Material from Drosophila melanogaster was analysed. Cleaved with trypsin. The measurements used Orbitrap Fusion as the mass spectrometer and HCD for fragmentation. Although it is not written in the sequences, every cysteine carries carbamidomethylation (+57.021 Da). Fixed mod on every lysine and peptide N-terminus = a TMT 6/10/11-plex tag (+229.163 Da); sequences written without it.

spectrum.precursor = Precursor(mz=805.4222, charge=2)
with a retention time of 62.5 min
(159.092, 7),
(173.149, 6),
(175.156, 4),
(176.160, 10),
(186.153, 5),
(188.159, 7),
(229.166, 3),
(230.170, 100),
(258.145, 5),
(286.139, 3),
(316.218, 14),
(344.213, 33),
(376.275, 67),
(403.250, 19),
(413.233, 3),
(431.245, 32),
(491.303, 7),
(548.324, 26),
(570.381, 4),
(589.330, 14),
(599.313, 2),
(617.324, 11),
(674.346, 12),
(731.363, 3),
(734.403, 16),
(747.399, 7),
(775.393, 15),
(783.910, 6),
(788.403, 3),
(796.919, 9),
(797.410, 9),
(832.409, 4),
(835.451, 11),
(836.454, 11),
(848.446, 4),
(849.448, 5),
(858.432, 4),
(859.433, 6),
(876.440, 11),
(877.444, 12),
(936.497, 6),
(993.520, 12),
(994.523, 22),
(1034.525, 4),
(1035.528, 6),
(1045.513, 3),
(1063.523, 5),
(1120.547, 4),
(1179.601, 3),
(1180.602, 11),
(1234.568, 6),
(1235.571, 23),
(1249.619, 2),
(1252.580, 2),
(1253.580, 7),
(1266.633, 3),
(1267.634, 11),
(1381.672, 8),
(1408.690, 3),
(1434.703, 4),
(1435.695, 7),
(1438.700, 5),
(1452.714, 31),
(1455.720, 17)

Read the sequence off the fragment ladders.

The uncharged mass of the precursor at m/z 805.4222 (2+) is 1608.830 Da.

Series: y; read from: C-terminus; start: water plus a proton (19.018):
y1 376.275: +357.257 = K(+229.16)
y2 491.303: +115.028 = D
y3 548.324: +57.021 = G
y4 734.403: +186.079 = W
y5 835.451: +101.048 = T
y6 936.497: +101.046 = T
y7 993.520: +57.023 = G
y8 1179.601: +186.081 = W
y9 1266.633: +87.032 = S
Gap between the last y ion and the whole peptide (MH+): 343.20 = N with the terminal +229.16

b series | from N-terminus | start H+ (1.007):
b1 344.213: +343.206 = N with the terminal +229.16
b2 431.245: +87.032 = S
b3 617.324: +186.079 = W
b4 674.346: +57.022 = G
b5 775.393: +101.047 = T
b6 876.440: +101.047 = T
b ion 1234.568: +358.128 = an unread stretch
What remains between the final b ion and the whole peptide (MH+, less water)? 357.26 = K(+229.16)

Sequence matched: NSWGTTWGDK (theoretical mass 1608.830 Da).

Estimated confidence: 0.99
Fragment matches: tag ion = 230.170; y1 = 376.275; b1 = 344.213; b2 = 431.245; y3 = 548.324; a2 = 403.250; y4 = 734.403; b5 = 775.393; a1 = 316.218; a3 = 589.330; b4 = 674.346; b6 isotope = 877.444; y7 = 993.520; b3 = 617.324; y5 isotope = 836.454; b6 = 876.440; y5 = 835.451; y2 = 491.303; imm W = 159.092; a5 = 747.399; y6 = 936.497; b9 = 1234.568; a6 isotope = 849.448; a6 = 848.446; b6-H2O = 858.432; y9 = 1266.633; y8 = 1179.601; b2-H2O = 413.233; b3-H2O = 599.313